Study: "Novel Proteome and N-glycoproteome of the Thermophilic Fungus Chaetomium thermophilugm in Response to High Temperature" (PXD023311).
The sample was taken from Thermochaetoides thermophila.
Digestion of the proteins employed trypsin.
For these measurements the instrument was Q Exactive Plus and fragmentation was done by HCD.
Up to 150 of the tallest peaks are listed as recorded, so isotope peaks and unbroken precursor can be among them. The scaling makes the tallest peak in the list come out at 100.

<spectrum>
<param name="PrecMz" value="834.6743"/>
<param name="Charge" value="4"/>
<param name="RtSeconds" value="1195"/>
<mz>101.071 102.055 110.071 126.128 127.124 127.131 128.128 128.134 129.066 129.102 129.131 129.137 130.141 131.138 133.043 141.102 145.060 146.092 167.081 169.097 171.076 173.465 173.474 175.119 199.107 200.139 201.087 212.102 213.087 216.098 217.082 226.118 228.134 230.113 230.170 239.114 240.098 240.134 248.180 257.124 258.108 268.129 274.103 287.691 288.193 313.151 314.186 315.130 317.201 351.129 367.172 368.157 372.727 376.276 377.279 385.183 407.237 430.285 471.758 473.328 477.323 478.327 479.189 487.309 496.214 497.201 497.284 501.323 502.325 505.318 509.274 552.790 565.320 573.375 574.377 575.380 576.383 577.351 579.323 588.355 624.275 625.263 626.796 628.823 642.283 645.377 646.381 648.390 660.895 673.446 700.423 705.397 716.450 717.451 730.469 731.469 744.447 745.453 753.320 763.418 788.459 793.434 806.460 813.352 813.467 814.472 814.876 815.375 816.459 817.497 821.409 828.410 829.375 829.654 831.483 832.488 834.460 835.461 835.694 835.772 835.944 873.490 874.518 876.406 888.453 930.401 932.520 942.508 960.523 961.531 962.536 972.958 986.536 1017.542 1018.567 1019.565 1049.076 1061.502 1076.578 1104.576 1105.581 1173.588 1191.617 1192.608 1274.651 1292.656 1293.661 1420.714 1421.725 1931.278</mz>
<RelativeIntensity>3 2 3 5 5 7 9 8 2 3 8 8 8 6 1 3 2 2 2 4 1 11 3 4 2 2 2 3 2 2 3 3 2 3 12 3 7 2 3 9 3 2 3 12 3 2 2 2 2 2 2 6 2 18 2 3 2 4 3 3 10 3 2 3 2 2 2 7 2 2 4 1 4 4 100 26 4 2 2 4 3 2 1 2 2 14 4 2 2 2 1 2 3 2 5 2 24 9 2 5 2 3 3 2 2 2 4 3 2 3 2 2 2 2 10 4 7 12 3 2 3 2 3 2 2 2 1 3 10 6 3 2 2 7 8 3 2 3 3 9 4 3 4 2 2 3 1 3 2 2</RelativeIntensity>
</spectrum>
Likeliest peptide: (+229.16)-SIASGVSEGSSTQQQQQQQQGSGSGVPTK(+229.16) isolated at M+1
Conf.: 0.30
Alternatives: (+229.16)-SIASGVSEGSSTQQQQQQ(+0.98)QQGSGSGVPTK(+229.16) 0.10; (+229.16)-SIASGVSEGSSTQQQQ(+0.98)QQQQGSGSGVPTK(+229.16) 0.10; (+229.16)-SIASGVSEGSSTQQQQQ(+0.98)QQQGSGSGVPTK(+229.16) 0.10; something else 0.40
The 1 Da shift has two readings: isotope or deamidation.
Precursor neutral mass: 3334.668 Da (M+1 peak)
Explained peaks (best match):
imm Q: 101.071
imm E: 102.055
reporter: 126.128
reporter: 127.124
reporter: 127.131
reporter: 128.128
reporter: 128.134
reporter: 129.131
reporter: 129.137
reporter: 130.141
reporter: 131.138
SG internal: 145.060
PT internal: 199.107
TQ-H2O internal: 212.102
ASG internal: 216.098
SE internal: 217.082
TQ internal: 230.113
cleaved tag: 230.170
QQ internal: 257.124
SEG internal: 274.103
y3 2+: 287.691
y3 2+ 13C: 288.193
b1: 317.201
y1: 376.276
y1 13C: 377.279
QQQ internal: 385.183
b2: 430.285
a3: 473.328
y2: 477.323
y2 13C: 478.327
b3: 501.323
b3 13C: 502.325
y3: 574.377
y3 13C: 575.380
y3 13C2: 576.383
b4: 588.355
b5: 645.377
b5 13C: 646.381
y4: 673.446
a6: 716.450
a6 13C: 717.451
y5: 730.469
y5 13C: 731.469
b6: 744.447
b6 13C: 745.453
b7-H2O: 813.467
b7-H2O 13C: 814.472
y6: 817.497
b7: 831.483
b7 13C: 832.488
y7: 874.518
a8: 932.520
b8-H2O: 942.508
b8: 960.523
b8 13C: 961.531
b8 13C2: 962.536
b9: 1017.542
y9: 1018.567
y9 13C: 1019.565
a10: 1076.578
b10: 1104.576
b10 13C: 1105.581
b11-H2O: 1173.588
b11: 1191.617
b12-H2O: 1274.651
b12: 1292.656
b12 13C: 1293.661
b13: 1420.714
b13 13C: 1421.725